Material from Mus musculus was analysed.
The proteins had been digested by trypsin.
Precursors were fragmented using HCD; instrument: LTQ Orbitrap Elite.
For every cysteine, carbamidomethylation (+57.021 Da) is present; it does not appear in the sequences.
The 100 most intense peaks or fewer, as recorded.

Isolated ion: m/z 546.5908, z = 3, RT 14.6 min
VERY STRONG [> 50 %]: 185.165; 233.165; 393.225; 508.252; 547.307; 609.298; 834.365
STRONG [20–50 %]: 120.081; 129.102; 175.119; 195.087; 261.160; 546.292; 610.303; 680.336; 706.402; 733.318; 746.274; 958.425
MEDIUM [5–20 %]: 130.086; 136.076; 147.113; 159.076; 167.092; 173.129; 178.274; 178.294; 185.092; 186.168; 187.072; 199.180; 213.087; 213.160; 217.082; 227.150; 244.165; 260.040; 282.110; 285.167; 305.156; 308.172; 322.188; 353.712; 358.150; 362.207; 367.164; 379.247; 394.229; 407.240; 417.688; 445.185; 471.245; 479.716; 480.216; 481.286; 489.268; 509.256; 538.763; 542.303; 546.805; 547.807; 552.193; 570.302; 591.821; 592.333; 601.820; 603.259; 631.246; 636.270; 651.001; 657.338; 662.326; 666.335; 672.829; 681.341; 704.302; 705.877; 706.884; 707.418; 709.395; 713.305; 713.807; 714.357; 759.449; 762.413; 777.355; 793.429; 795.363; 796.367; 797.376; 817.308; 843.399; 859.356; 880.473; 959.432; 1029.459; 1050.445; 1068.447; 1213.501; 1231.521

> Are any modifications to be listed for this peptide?
The answer is no.

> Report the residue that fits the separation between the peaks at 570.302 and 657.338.
Between the peaks lies a gap of 87.036, matching serine (S), for which the residue mass is 87.032.

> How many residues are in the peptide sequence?
15 residues.

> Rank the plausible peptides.
VIGHYSGEDATDAFR
Confidence: high

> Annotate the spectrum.
120.081 is imm(F); 136.076 is imm(Y); 159.076 is internal GE-28; 167.092 is internal GH-28; 175.119 is y1; 185.165 is a2; 186.168 is a2+i; 187.072 is internal GE; 195.087 is internal GH; 213.160 is b2; 217.082 is internal TD; 305.156 is y5^2; 308.172 is internal IGH; 322.188 is y2; 358.150 is internal GHY; 379.247 is a4; 393.225 is y3; 394.229 is y3+i; 407.240 is b4; 445.185 is internal GHYS; 479.716 is b9^2; 480.216 is b9^2+i; 508.252 is y4; 509.256 is y4+i; 570.302 is b5; 609.298 is y5; 610.303 is y5+i; 657.338 is b6; 662.326 is y6-18; 680.336 is y6; 681.341 is y6+i; 704.302 is y13-18^2; 713.305 is y13^2; 713.807 is y13^2+i; 714.357 is b7; 777.355 is y7-18; 795.363 is y7; 796.367 is y7+i; 843.399 is b8; 958.425 is b9; 959.432 is b9+i; 1029.459 is b10; 1050.445 is y10-18; 1213.501 is y11-18; 1231.521 is y11

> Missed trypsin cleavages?
Missed sites: 0.